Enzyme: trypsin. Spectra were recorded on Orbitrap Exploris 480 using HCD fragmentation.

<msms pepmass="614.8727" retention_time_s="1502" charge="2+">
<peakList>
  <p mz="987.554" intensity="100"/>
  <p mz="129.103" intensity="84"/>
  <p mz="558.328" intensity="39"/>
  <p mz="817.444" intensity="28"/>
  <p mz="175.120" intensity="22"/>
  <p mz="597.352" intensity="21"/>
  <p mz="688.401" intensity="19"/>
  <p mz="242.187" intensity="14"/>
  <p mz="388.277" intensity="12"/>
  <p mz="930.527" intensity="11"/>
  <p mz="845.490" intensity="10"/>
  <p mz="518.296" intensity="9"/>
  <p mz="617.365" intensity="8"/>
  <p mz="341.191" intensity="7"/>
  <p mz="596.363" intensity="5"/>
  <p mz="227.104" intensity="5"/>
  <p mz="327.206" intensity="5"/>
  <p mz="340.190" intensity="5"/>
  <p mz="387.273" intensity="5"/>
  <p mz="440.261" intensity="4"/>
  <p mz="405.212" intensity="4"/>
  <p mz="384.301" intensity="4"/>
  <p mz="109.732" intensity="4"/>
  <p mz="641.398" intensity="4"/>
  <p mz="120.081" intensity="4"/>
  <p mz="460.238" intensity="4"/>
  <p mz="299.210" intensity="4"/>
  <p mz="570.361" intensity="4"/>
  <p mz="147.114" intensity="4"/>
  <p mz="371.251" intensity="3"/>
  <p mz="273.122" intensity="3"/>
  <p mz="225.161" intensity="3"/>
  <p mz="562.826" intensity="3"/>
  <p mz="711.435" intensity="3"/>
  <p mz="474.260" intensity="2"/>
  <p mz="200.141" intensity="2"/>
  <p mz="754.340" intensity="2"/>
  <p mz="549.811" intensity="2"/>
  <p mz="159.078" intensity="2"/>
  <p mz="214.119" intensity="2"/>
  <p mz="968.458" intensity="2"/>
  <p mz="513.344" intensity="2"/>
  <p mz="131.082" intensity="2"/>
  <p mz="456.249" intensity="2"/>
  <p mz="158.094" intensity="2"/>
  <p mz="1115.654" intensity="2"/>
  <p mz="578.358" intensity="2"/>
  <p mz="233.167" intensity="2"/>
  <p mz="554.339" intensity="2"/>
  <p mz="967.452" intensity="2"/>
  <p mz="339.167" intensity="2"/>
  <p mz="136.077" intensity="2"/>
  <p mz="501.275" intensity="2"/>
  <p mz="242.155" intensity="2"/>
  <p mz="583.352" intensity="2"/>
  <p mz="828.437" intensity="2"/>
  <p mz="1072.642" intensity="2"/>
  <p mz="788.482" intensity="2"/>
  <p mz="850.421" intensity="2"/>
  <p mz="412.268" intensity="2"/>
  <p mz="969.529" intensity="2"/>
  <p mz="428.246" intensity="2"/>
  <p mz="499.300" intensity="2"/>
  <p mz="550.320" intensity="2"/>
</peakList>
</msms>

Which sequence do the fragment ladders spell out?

Precursor m/z = 614.8727, charge = 2+, neutral mass = 1227.731 Da.

From a start of water plus a proton (19.018), the y ions read from the C-terminal end:
y1 175.120: +156.102 = R
y3 405.212: +230.092 = perhaps E + T, or M + V (order unknown)
y4 518.296: +113.084 = L/I
y5 617.365: +99.069 = V
y6 688.401: +71.036 = A
y7 817.444: +129.043 = E
y8 930.527: +113.083 = L/I
y9 987.554: +57.027 = G
y10 1115.654: +128.100 = K
How far from the last y ion to MH+? 113.08 = L/I

b series, reading in from the N-terminus, initial value a proton (1.007):
b2 242.187: +241.180 = perhaps K + L/I (order unknown)
b3 299.210: +57.023 = G

Partial sequence: LKGLEAVL{230.092}R. L stands for leucine or isoleucine, which have the same mass.

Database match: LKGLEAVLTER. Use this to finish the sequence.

- TE: calculated 230.090, observed 230.092
The whole peptide comes to 1227.719 Da, against 1227.731 measured.

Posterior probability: 99%
Peak identities: 987.55 -> y9; 558.33 -> y10++; 817.44 -> y7; 175.12 -> y1; 688.40 -> y6; 242.19 -> b2; 930.53 -> y8; 518.30 -> y4; 617.37 -> y5; 405.21 -> y3; 299.21 -> b3; 225.16 -> b2-NH3; 549.81 -> y10-NH3++; 158.09 -> y1-NH3; 1115.65 -> y10; 501.28 -> y4-NH3
Probably mixed in: SANIGFAGPGVIK, charge 2, m/z 615.85; its peaks: 147.11 -> y1; 159.08 -> b2; 273.12 -> b3; 513.34 -> y5; 570.36 -> y6; 641.40 -> y7; 845.49 -> y9